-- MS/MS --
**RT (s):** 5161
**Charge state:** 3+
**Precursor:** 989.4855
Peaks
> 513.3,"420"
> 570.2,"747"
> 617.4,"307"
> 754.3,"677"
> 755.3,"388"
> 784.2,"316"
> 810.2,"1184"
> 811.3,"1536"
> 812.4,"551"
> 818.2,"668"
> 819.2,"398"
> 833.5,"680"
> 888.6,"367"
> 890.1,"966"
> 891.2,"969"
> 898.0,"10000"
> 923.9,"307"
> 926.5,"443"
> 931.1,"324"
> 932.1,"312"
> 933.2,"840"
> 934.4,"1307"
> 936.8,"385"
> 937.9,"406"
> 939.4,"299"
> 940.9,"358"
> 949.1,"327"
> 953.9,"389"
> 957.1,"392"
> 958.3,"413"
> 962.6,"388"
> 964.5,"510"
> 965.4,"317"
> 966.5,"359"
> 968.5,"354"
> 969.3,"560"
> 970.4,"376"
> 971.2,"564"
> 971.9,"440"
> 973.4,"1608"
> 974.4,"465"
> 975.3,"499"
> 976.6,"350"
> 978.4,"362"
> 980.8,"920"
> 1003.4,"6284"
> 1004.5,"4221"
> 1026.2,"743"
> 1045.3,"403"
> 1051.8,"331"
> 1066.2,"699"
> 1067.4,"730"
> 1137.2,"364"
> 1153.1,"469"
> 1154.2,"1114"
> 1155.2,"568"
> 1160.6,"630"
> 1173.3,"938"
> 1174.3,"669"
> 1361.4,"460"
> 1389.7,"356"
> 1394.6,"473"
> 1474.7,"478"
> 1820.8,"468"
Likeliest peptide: [+229.1629]-GFTGLQGLP[+15.9949]GP[+15.9949]P[+15.9949]GPSGDQGASGP[+15.9949]AGPSGPR
Assignment confidence: very weak, 25%
Also possible: [+229.1629]-GFTGLQGLP[+15.9949]GPP[+15.9949]GP[+15.9949]SGDQGASGP[+15.9949]AGPSGPR, very weak, 10%
Same sequence; the site is what is uncertain.
Measured neutral mass: 2965.435 Da
Marked peaks (best match): 513.3: y5+, 570.2: y6+, 754.3: y8+, 755.3: y8+ isotope, 784.2: y18++, 811.3: y9+, 812.4: y9+ isotope, 833.5: b6+, 890.1: b7+, 969.3: y11+, 970.4: y11+ isotope, 973.4: y22-H2O++, 1003.4: b8+, 1004.5: b8+ isotope, 1067.4: y24++, 1154.2: y13+, 1155.2: y13+ isotope, 1173.3: b10+, 1174.3: b10+ isotope

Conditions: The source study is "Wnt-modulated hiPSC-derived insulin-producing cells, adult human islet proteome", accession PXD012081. The sample was prepared from Homo sapiens. Sample conditions: run type: fraction series; material: hiPSC-derived pancreatic endocrine cells and adult pancreatic islets (mixed in TMT pool); extract: basic pH reversed-phase peptide fraction. Digestion protease: trypsin. MS/MS on Orbitrap Fusion, fragmentation by CID. MS2 resolution: low (0.5 m/z tolerance).